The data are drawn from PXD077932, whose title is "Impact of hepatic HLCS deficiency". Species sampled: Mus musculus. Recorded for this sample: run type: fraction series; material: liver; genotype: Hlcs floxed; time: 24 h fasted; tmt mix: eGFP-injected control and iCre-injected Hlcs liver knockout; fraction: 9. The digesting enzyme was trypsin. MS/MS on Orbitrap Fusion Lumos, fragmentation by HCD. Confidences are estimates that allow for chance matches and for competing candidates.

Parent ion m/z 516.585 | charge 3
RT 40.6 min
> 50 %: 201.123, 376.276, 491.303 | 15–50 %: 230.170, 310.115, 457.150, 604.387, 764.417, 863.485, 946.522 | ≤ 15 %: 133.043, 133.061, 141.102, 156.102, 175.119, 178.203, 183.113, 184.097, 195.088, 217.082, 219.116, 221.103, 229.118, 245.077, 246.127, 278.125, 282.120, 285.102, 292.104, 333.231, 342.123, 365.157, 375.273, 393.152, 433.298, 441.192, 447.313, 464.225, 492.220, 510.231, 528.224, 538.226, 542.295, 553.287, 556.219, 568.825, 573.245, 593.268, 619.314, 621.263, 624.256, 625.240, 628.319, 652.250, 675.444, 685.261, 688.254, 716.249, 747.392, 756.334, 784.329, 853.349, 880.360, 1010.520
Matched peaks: 376.276 (y1); 491.303 (y2); 604.387 (y3); 764.417 (y4); 863.485 (y5); 1010.520 (y6); 229.118 (b2); 538.226 (b5); 685.261 (b6); 784.329 (b7); 747.392 (y4-NH3); 946.522 (y6-CH4SO); 621.263 (b6-CH4SO); 880.360 (b8-CH4SO); 201.123 (a2); 510.231 (a5); 756.334 (a7); 195.088 (int GH); 285.102 (int HM(ox)); 310.115 (int DGH); 342.123 (int GHM(ox)); 441.192 (int GHM(ox)V); 457.150 (int DGHM(ox)); 133.043 (imm(C(cam))); 230.170 (cleaved tag)
Proposed peptides:
1. DIDGHM(ox)VC(cam)LDK(tmt) | high
PTMs: oxidation on M6, carbamidomethylation on C8 and a TMT 6/10/11-plex tag on K11
Chemical formula: C61[13C]4H107N16[15N]O22S2
Monoisotopic mass: 1546.7323 Da
Protein match: Phospholipid hydroperoxide glutathione peroxidase GPX4 (Gpx4, O70325)
Organism: Mus musculus
Stretches of unproven order: D1-I2, D3-H5